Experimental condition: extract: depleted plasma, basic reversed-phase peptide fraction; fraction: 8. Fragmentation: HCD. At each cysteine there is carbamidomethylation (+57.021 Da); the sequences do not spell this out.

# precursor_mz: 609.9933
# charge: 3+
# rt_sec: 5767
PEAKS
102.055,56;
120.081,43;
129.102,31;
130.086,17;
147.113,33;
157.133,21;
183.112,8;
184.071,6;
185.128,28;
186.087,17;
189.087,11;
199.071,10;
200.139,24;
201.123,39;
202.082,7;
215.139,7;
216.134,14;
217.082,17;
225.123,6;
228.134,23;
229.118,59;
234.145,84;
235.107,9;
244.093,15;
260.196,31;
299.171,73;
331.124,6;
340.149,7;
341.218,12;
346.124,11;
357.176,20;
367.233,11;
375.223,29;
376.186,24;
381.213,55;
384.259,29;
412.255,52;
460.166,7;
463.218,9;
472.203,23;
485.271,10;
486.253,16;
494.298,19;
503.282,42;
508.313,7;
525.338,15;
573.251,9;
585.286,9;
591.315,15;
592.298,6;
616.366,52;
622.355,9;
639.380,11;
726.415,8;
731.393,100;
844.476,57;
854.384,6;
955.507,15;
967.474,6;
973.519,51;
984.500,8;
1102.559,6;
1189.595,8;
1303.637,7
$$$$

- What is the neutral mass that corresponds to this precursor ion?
  Mass (neutral) 1826.958 Da, computed as (m/z − 1.00728) × 3.

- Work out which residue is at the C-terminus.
  That is lysine (K).

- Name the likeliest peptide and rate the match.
  1. IANILNSEELDIQDLK	firm

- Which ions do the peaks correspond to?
  immonium E	102.055
y1-H2O	129.102
y1-NH3	130.086
y1	147.113
a2	157.133
internal NS-H2O	184.071
b2	185.128
internal AN	186.087
internal SE-CO	189.087
internal SE-H2O	199.071
internal NI-CO	200.139
internal LD-CO	201.123
internal NS	202.082
internal SE	217.082
internal NI	228.134
internal LD	229.118
internal QD	244.093
y2	260.196
b3	299.171
internal NSE	331.124
internal NIL	341.218
internal SEE	346.124
internal DIQ	357.176
y3	375.223
a4	384.259
b4	412.255
internal NSEE	460.166
internal DIQD	472.203
y4-H2O	485.271
y4-NH3	486.253
y4	503.282
b5-NH3	508.313
b5	525.338
y5	616.366
b6-NH3	622.355
b6	639.380
b7	726.415
y6	731.393
y7	844.476
y8-H2O	955.507
b9-NH3	967.474
y8	973.519
b9	984.500
y9	1102.559
y10	1189.595
y11	1303.637